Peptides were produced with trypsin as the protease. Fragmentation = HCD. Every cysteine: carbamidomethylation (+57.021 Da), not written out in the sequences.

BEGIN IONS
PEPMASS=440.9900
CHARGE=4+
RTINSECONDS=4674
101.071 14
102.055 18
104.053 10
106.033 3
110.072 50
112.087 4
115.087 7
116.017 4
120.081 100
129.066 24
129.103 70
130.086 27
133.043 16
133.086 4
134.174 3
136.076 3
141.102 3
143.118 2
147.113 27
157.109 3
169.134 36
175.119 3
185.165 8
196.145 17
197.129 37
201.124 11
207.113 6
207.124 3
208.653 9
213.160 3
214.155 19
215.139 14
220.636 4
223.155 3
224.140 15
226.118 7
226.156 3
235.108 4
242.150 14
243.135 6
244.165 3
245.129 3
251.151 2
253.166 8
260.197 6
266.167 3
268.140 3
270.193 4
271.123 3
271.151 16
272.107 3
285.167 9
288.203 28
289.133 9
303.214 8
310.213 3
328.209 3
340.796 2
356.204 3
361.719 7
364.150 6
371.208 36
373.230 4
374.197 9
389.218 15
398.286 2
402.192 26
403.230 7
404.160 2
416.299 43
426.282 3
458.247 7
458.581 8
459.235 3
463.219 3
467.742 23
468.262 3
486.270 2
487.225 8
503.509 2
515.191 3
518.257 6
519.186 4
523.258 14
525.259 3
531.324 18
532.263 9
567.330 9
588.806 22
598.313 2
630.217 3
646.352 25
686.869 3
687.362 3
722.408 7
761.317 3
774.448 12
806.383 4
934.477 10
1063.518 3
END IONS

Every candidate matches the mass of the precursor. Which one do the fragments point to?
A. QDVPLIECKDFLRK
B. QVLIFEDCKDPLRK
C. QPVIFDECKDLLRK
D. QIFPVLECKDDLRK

D, namely QIFPVLECKDDLRK. Count the b and y ions that match: 4 for A, 4 for B, 6 for C and 18 for D.

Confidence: confident, 99%
Ion assignments: 101.071 = a1+, 102.055 = E immonium, 112.087 = R-NH3 immonium, 120.081 = F immonium, 129.103 = y1-H2O+, 130.086 = y1-NH3+, 133.043 = C(cam) immonium, 147.113 = y1+, 169.134 = int(PV-CO), 185.165 = int(VL-CO), 197.129 = int(PV), 208.653 = y3++, 213.160 = int(VL), 214.155 = a2+, 215.139 = int(LE-CO), 224.140 = b2-H2O+, 242.150 = b2+, 243.135 = int(LE), 245.129 = int(FP), 266.167 = y4++, 270.193 = int(LR), 289.133 = int(CK), 303.214 = y2+, 310.213 = int(PVL), 371.208 = b3-H2O+, 389.218 = b3+, 398.286 = y3-H2O+, 404.160 = int(CKD), 416.299 = y3+, 458.247 = y11+++, 458.581 = y11+++ isotope, 467.742 = y7++, 468.262 = b4-H2O+, 486.270 = b4+, 519.186 = int(CKDD), 523.258 = y8-H2O++, 531.324 = y4+, 532.263 = y8++, 567.330 = b5-H2O+, 588.806 = y9++, 646.352 = y5+, 686.869 = y11++, 774.448 = y6+, 934.477 = y7+, 1063.518 = y8+